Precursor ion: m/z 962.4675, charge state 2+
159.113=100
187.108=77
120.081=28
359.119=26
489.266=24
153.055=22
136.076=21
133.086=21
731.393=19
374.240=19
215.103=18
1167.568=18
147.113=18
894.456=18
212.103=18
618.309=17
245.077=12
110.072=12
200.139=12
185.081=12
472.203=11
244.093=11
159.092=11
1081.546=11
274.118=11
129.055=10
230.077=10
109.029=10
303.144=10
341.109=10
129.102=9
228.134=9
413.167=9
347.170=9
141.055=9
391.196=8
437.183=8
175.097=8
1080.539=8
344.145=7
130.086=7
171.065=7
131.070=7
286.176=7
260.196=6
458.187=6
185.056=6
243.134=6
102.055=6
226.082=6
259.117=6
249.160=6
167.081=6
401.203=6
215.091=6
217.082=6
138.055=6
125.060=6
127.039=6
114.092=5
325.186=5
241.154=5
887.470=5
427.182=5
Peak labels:
147.11  y1
260.20  y2
374.24  y3
489.27  y4
618.31  y5
731.39  y6
894.46  y7
1080.54  y8
1167.57  y9
187.11  b2
286.18  b3
401.20  b4
129.10  y1-H2O
130.09  y1-NH3
159.11  a2
200.14  internal NL-CO
215.10  internal VD
217.08  internal DE-CO
226.08  internal EN-H2O
228.13  internal NL
230.08  internal DN
243.13  internal LE
244.09  internal EN
245.08  internal DE
274.12  internal SW
341.11  internal DEN-H2O
344.15  internal VDE
359.12  internal DEN
437.18  internal SWY
458.19  internal VDEN
472.20  internal DENL
102.06  E immonium
136.08  Y immonium
159.09  W immonium
Ranked matches:
* SVVDENLSWYLEDNIK (prob. 99%)
Modifications: none | Formula: C86H130N20O30 | Mass error: -3.0 ppm | Cleavages seen: 12 of 15 | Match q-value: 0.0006 | Precursor neutral mass: 1922.920 Da | Peptide ends: one end was not made by the enzyme | Stretches of unproven order: S1-V2, E5-L7

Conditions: Origin (species): Rattus norvegicus. Conditions of this sample: method: nanoLC-MS/MS, data-dependent acquisition, label-free. The digest was prepared with trypsin.